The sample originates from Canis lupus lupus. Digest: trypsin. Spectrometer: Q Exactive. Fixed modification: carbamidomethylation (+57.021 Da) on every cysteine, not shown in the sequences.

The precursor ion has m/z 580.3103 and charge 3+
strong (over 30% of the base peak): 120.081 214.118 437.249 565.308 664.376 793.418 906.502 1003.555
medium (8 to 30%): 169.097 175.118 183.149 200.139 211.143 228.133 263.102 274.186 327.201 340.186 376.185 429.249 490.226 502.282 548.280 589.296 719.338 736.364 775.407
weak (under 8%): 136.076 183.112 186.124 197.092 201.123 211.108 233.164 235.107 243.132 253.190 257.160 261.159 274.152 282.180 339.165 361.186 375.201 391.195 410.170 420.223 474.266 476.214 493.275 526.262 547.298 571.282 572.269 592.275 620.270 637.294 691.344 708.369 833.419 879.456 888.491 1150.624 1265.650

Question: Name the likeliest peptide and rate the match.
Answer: VNLFDFPLEVQYVR
Confidence: almost certain

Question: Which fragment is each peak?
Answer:
* 120.081 = Imm-F
* 136.076 = Imm-Y
* 175.118 = y1
* 183.149 = internal PL-CO
* 186.124 = a2
* 197.092 = b2-NH3
* 200.139 = internal NL-CO
* 211.143 = internal PL
* 214.118 = b2
* 228.133 = internal NL
* 233.164 = internal LF-CO
* 235.107 = internal FD-CO
* 243.132 = internal LE
* 257.160 = y2-NH3
* 261.159 = internal LF
* 263.102 = internal FD
* 274.186 = y2
* 327.201 = b3
* 340.186 = internal PLE
* 375.201 = internal NLF
* 376.185 = internal LFD
* 391.195 = internal VQY
* 410.170 = internal FDF
* 420.223 = y3-NH3
* 437.249 = y3
* 474.266 = b4
* 490.226 = internal NLFD
* 493.275 = y8-H2O^2
* 502.282 = y8^2
* 547.298 = y4-H2O
* 548.280 = y4-NH3
* 565.308 = y4
* 571.282 = b5-H2O
* 572.269 = b5-NH3
* 589.296 = b5
* 664.376 = y5
* 708.369 = a6
* 719.338 = b6-NH3
* 736.364 = b6
* 775.407 = y6-H2O
* 793.418 = y6
* 833.419 = b7
* 888.491 = y7-H2O
* 906.502 = y7
* 1003.555 = y8
* 1150.624 = y9
* 1265.650 = y10

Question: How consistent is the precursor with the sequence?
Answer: Theoretical m/z = 580.3103, thus error = 0.0 ppm.